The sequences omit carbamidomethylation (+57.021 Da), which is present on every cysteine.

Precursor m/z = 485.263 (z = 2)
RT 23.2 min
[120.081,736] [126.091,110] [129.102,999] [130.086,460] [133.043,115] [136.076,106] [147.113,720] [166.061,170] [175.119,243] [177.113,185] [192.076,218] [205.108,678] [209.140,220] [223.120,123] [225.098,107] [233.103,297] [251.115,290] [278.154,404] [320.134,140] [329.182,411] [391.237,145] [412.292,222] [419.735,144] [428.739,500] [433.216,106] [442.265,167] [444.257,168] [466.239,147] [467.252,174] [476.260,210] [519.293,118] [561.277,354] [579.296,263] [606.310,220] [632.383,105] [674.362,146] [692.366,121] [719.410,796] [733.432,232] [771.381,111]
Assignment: [+42.0106]-AHSIQIMK - 0.90
Calculated monoisotopic mass: 968.5113 Da | Intensity explained: 65% | From protein: Large ribosomal subunit protein eL20 (RPL18A, Q02543) | Species: Homo sapiens | Observed mass: 968.511 Da
Matched peaks:
m/z 147.113: y1+
m/z 278.154: y2+
m/z 391.237: y3+
m/z 519.293: y4+
m/z 632.383: y5+
m/z 719.410: y6+
m/z 428.739: y7++
m/z 251.115: b2+
m/z 579.296: b5+
m/z 692.366: b6+
m/z 129.102: y1-H2O+
m/z 130.086: y1-NH3+
m/z 419.735: y7-H2O++
m/z 233.103: b2-H2O+
m/z 320.134: b3-H2O+
m/z 433.216: b4-H2O+
m/z 561.277: b5-H2O+
m/z 674.362: b6-H2O+
m/z 223.120: a2+
m/z 476.260: p-H2O++
m/z 225.098: internal HS
m/z 329.182: internal SIQ
m/z 442.265: internal SIQI
m/z 466.239: internal HSIQ

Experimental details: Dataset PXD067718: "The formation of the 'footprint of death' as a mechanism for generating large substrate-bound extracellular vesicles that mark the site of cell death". Sample: Homo sapiens. The sample: strain: A431; treatment: BH3-mimetic cocktail (ABT-737 plus S63845); dose: 2.5 µM ABT-737, 0.5 µM S63845. Proteins were proteolysed with trypsin. MS2 spectra: HCD, acquired on Orbitrap Eclipse.